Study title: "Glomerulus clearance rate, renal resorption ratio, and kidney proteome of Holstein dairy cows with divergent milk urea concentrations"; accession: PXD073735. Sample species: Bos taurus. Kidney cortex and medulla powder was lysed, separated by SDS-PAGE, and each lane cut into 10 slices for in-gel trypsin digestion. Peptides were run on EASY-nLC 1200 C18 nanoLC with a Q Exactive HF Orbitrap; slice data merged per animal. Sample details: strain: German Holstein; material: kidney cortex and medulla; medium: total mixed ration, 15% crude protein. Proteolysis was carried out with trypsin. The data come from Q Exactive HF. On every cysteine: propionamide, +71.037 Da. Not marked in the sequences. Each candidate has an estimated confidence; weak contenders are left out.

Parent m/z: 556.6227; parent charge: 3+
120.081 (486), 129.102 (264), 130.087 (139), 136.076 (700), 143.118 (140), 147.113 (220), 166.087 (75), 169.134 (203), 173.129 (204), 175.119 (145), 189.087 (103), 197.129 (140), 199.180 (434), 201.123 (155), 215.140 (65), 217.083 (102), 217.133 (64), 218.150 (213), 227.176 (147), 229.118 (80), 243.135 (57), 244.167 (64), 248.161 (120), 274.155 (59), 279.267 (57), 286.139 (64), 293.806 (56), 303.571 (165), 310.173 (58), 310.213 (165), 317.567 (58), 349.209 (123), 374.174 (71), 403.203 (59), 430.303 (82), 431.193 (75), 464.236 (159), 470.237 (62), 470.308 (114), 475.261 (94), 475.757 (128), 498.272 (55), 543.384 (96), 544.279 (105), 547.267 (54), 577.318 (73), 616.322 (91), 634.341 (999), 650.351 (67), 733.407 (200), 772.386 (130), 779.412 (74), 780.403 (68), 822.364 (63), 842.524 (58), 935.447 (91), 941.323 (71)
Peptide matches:
1. GPFELLDYVGLDTTK	0.99
Theoretical neutral mass: 1666.8454 Da
Error: +0.5 ppm
Intensity explained: 64%
Observed mass: 1666.846 Da
Peptide ends: one end was not made by the enzyme
Ions assigned:
120.08  immonium F
129.10  y1-H2O
130.09  y1-NH3
136.08  immonium Y
147.11  y1
189.09  int DT-CO
199.18  int LL-CO
201.12  int LD-CO
215.14  int EL-CO
217.08  int DT
227.18  int LL
229.12  int LD
243.14  int EL
248.16  y2
274.16  a3
286.14  int GLD
349.21  y3
374.17  int PFE
431.19  b4
464.24  y4
544.28  b5
577.32  y5
616.32  y6-H2O
634.34  y6
733.41  y7
772.39  b7
935.45  b8